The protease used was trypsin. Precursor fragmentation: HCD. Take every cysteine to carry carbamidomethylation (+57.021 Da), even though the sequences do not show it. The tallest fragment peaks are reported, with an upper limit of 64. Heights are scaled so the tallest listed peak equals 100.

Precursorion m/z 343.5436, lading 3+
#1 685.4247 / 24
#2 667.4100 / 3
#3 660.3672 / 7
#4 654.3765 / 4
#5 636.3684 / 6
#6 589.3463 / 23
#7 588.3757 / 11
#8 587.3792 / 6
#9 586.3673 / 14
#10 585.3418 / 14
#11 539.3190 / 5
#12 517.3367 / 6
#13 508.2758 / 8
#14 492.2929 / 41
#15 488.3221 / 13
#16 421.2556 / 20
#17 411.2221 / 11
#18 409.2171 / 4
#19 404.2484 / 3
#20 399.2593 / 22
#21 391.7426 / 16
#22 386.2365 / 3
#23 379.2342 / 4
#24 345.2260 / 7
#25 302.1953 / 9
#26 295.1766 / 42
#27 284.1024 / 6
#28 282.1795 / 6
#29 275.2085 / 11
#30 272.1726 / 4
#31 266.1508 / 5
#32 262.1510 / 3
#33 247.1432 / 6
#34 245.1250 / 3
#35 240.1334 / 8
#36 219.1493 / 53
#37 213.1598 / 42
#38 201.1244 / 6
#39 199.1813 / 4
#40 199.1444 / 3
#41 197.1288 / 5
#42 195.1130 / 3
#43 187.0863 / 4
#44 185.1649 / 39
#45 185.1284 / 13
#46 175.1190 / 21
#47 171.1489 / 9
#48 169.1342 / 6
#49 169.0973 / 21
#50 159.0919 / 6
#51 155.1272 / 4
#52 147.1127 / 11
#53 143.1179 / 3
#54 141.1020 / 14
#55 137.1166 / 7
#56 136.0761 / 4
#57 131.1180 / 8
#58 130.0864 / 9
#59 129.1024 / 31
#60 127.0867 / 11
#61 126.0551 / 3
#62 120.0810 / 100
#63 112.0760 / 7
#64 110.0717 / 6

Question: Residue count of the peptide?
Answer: 9 residues.

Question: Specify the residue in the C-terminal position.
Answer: Lysine, K.

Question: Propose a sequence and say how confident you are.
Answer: FVPPALEKK (confidence 0.99)

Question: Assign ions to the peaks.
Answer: 120.0810 -> Imm-F, 129.1024 -> y1-H2O, 130.0864 -> y1-NH3, 147.1127 -> y1, 219.1493 -> a2, 247.1432 -> b2, 266.1508 -> internal PPA, 275.2085 -> y2, 282.1795 -> internal PAL, 379.2342 -> internal PPAL, 386.2365 -> y3-H2O, 391.7426 -> y7(2+), 404.2484 -> y3, 411.2221 -> internal PALE, 508.2758 -> internal PPALE, 517.3367 -> y4, 539.3190 -> internal PALEK, 588.3757 -> y5, 636.3684 -> internal PPALEK, 667.4100 -> y6-H2O, 685.4247 -> y6

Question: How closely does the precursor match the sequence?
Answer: Expected m/z 343.5428; deviation +2.3 ppm.